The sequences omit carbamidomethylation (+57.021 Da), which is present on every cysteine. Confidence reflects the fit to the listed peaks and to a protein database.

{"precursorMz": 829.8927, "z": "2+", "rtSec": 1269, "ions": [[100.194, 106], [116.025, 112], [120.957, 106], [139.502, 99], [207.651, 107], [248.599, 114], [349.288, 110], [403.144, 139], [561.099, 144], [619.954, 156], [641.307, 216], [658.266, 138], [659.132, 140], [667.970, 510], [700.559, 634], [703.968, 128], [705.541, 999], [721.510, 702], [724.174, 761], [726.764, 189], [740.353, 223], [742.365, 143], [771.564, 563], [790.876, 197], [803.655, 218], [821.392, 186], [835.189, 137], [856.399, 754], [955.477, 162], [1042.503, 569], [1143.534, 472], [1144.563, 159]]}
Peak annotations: ASDE internal (403.144) | y5 (641.307) | y6 (742.365) | p-NH3 2+ (821.392) | y7 (856.399) | y8 (955.477) | y9 (1042.503) | y10 (1143.534)
Likeliest peptide: IASDETSVNTSQNHR
Chance of being right: 0.90
Next best: none found
Mass error: +3.2 ppm
Matched intensity: 28%
Bond coverage: 6 of 14
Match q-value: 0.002
From protein: RanBP2-type domain-containing protein (npp-7, P91457)
Position in protein: 63-77
Neutral mass: 1657.771 Da
Order not shown by the fragments: I1-E5, S11-R15

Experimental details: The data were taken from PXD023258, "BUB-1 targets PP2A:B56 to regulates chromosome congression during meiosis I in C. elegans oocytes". The sample derives from Caenorhabditis elegans. Conditions of this sample: material: embryo extract; genotype: endogenous GFP-tagged BUB-1; treatment: GFP nanobody pull-down. Peptides were produced with trypsin as the protease. Mass spectrometer: Q Exactive Plus.